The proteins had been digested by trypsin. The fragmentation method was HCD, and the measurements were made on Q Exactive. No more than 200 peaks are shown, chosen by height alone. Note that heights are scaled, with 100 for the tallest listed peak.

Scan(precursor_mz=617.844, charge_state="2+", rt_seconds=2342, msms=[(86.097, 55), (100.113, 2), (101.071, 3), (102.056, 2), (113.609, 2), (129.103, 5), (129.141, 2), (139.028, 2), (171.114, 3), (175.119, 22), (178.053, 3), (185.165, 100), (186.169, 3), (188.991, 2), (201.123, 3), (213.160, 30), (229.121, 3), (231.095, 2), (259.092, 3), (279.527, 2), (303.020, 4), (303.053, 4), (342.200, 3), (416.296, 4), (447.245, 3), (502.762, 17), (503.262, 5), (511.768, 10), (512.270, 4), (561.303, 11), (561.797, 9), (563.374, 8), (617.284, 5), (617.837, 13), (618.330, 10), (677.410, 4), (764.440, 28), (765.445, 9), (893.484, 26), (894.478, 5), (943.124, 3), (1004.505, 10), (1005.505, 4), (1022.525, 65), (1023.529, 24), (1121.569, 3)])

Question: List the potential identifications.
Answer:
1) LVEESNFLKR [0.99]

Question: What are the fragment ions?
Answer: 175.119 = y1 +R, 416.296 = y3 +LK, 563.374 = y4 +F, 677.410 = y5 +N, 764.440 = y6 +S, 893.484 = y7 +E, 447.245 = y7²⁺, 1022.525 = y8 +E, 511.768 = y8²⁺, 561.303 = y9²⁺ +V, 213.160 = b2 +LV, 342.200 = b3 +E, 1004.505 = y8-H2O, 502.762 = y8-H2O²⁺, 185.165 = a2, 231.095 = internal-EE-CO, 259.092 = internal-EE, 86.097 = immonium L/I, 102.056 = immonium E, 186.169 = a2 iso1, 503.262 = y8-H2O²⁺ iso1, 512.270 = y8²⁺ iso1, 765.445 = y6 iso1, 1005.505 = y8-H2O iso1, 1023.529 = y8 iso1

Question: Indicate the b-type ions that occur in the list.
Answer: b2 and b3.

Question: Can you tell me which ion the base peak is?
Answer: What appears at m/z 185.165 is a2, namely the first 2 residues (LV), charge 1+, minus CO.

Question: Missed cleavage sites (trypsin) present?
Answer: Yes: after K9 (1 in all).